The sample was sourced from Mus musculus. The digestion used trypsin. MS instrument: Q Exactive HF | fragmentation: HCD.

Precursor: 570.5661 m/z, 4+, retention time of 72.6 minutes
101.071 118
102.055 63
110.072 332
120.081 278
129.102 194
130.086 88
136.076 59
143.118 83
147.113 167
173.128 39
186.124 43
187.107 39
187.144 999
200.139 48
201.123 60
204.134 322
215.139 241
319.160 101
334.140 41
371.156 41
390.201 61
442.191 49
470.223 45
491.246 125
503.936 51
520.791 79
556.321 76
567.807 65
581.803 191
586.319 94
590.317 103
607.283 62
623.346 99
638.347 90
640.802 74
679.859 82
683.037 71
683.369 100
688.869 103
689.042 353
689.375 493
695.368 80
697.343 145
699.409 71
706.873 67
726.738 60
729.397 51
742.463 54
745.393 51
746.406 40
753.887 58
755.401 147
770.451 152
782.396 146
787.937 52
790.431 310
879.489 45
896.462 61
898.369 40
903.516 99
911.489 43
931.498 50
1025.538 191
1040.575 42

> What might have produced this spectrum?
TLNIRTAPGSLDHITVVTADGK (0.99)

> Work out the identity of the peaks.
immonium H at 110.072 | y1-H2O at 129.102 | y1-NH3 at 130.086 | y1 at 147.113 | int. SL-CO at 173.128 | y2-H2O at 186.124 | y2-NH3 at 187.107 | a2 at 187.144 | int. SL at 201.123 | y2 at 204.134 | b2 at 215.139 | y3 at 319.160 | y4 at 390.201 | int. PGSLD at 470.223 | y5 at 491.246 | y15+++ at 503.936 | y10++ at 520.791 | y6 at 590.317 | int. PGSLDH at 607.283 | b13-H2O++ at 679.859 | b13++ at 688.869 | y20+++ at 689.042 | y20+++ iso1 at 689.375 | b6 at 699.409 | y14++ at 706.873 | y21+++ at 726.738 | a7 at 742.463 | y15++ at 755.401 | b7 at 770.451 | y8 at 790.431 | y9 at 903.516 | y10 at 1040.575